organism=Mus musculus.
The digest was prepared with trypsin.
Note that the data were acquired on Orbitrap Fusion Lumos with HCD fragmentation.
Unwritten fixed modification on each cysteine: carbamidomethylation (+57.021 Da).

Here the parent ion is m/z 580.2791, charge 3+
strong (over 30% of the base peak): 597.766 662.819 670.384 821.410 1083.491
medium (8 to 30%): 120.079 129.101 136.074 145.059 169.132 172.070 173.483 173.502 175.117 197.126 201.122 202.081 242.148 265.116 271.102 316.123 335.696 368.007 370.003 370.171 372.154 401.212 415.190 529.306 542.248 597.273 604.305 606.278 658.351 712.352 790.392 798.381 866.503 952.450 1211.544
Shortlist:
1. SGGNVLQMMYEKPER (99%)
Elemental formula: C73H119N21O24S2
Error: -1.4 ppm
Bond coverage: 12 of 14
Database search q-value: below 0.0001
From protein: Deoxycytidine kinase (Dck, P43346)
Organism: Mus musculus
Measured neutral mass: 1737.815 Da
Stretches of unproven order: S1-G2, P13-E14
Annotated peaks:
136.074  imm. Y
145.059  b2
172.070  int(GN)
175.117  y1
202.081  b3
242.148  int(LQ)
316.123  b4
401.212  y3
415.190  b5
529.306  y4
542.248  y8++
597.273  y9-H2O++
597.766  y9-NH3++
606.278  y9++
658.351  y5
662.819  y10++
712.352  y11++
821.410  y6
952.450  y7
1083.491  y8
1211.544  y9